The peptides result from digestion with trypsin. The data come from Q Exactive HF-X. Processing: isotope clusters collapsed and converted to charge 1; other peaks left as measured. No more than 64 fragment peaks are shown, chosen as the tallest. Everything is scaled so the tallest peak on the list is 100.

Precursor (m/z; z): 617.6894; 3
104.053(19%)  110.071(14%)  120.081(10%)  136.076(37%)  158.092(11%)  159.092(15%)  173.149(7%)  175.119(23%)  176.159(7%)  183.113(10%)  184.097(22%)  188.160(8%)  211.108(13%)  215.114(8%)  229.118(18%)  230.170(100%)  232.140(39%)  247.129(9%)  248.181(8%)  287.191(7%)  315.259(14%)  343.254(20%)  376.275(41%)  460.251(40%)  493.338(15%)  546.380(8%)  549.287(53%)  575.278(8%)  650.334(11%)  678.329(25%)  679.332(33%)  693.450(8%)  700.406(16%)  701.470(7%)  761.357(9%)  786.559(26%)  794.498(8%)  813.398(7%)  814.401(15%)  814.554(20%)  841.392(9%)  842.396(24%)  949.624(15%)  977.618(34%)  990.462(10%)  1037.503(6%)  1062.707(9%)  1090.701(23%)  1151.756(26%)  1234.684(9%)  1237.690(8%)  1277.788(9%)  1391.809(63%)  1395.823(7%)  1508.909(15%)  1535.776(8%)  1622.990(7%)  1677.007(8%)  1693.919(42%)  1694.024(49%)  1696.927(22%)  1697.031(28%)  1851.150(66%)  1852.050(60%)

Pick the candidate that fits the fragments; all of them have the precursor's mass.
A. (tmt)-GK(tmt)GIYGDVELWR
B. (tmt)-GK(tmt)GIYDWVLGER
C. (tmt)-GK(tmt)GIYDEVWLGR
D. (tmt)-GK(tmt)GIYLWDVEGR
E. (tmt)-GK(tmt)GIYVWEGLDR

It's D: (tmt)-GK(tmt)GIYLWDVEGR. Per candidate, the matched b and y ions number 6 for A, 6 for B, 7 for C, 12 for D and 8 for E.

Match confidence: high
Interpreted peaks: 175.119 y1, 232.140 y2, 460.251 y4, 575.278 y5, 761.357 y6, 1037.503 y8, 287.191 b1, 701.470 b3, 814.554 b4, 977.618 b5, 1090.701 b6, 1391.809 b8, 158.092 y1-NH3, 215.114 y2-NH3, 786.559 a4, 949.624 a5, 1062.707 a6, 136.076 imm Y, 159.092 imm W, 230.170 whole tag